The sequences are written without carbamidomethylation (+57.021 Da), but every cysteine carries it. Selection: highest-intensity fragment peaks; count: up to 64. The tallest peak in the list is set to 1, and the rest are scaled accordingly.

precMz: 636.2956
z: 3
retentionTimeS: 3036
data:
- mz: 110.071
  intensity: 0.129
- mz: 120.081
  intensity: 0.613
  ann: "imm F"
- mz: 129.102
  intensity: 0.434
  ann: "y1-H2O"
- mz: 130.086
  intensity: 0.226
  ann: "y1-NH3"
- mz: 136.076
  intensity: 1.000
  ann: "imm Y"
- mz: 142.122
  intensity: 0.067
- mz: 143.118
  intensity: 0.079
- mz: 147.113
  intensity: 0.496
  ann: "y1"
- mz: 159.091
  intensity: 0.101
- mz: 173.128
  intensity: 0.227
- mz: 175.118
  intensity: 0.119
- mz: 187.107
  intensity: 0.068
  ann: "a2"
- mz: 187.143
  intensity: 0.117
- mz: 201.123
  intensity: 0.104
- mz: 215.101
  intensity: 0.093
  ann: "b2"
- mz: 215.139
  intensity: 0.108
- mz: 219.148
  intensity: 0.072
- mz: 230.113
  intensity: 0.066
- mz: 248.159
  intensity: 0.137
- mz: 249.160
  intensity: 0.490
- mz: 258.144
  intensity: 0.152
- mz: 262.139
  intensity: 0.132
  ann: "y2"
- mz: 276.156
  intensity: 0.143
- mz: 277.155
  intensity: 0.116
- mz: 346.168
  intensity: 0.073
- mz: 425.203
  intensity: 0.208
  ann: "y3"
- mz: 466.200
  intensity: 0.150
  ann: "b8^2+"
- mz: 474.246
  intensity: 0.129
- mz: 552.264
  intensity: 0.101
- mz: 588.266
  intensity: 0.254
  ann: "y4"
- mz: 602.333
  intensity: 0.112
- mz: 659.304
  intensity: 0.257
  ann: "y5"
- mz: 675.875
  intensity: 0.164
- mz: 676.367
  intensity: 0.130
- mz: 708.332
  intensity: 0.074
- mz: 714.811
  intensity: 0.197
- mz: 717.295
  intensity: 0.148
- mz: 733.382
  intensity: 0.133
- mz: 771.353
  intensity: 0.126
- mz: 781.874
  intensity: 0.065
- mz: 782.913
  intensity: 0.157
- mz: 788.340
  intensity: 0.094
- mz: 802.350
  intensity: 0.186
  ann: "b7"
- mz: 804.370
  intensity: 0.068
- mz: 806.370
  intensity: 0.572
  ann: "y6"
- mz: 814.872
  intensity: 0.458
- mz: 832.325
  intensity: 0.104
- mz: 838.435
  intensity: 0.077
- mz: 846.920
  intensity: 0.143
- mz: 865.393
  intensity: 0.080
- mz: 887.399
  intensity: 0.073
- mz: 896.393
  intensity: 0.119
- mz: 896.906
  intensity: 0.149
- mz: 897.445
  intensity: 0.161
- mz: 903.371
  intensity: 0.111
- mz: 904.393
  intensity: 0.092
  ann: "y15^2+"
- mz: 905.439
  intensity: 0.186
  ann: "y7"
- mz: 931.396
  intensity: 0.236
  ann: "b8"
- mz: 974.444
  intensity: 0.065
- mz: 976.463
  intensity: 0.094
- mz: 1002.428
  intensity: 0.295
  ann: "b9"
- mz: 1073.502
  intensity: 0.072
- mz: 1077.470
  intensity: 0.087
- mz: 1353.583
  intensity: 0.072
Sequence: VDMRDGQEAVFAYYDK (prob. 90%)
Mods: none
Molecular formula: C84H123N21O28S
Theoretical neutral mass: 1905.8567 Da
Bond coverage: 11 of 15
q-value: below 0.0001
Protein's organism: Mus musculus
Order taken from the database: M3-Q7

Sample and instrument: The study covers Homo sapiens and Mus musculus. Sample details: strain: C57BL/6; material: cerebellum; genotype: wild type; extract: whole tissue lysate (8 M urea); method: Orbitrap Exploris 480. The sample was digested using trypsin. The fragments were produced by HCD.